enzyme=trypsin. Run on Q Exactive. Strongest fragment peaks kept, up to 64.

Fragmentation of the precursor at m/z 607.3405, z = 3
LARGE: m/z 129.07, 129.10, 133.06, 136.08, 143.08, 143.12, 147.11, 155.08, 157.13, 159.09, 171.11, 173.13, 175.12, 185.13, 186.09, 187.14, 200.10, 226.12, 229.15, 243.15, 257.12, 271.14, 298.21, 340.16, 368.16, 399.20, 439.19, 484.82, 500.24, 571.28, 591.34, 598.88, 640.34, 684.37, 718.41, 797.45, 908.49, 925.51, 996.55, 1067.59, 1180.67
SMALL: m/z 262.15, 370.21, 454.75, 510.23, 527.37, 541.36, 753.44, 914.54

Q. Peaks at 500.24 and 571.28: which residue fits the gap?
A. Gap: 71.04 | Match: alanine (A) | Residue mass: 71.04

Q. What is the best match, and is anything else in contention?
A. AGAANAALLAAQILATHDK
Confidence in the match: 99%

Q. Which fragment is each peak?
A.
| m/z | ion |
|---|---|
| 129.07 | b2 |
| 129.10 | y1-H2O |
| 143.08 | int. AA |
| 147.11 | y1 |
| 157.13 | int. AL-CO |
| 185.13 | int. AL |
| 186.09 | int. AN |
| 200.10 | b3 |
| 243.15 | a4 |
| 257.12 | int. AAN |
| 271.14 | b4 |
| 298.21 | int. ALL |
| 368.16 | b5-NH3 |
| 370.21 | int. NAAL |
| 399.20 | y3 |
| 439.19 | b6-NH3 |
| 454.75 | y8-NH3++ |
| 500.24 | y4 |
| 510.23 | b7-NH3 |
| 571.28 | y5 |
| 640.34 | b8 |
| 684.37 | y6 |
| 718.41 | y14++ |
| 753.44 | b9 |
| 797.45 | y7 |
| 908.49 | y8-NH3 |
| 925.51 | y8 |
| 996.55 | y9 |
| 1067.59 | y10 |
| 1180.67 | y11 |

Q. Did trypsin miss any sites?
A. Missed cleavages: none.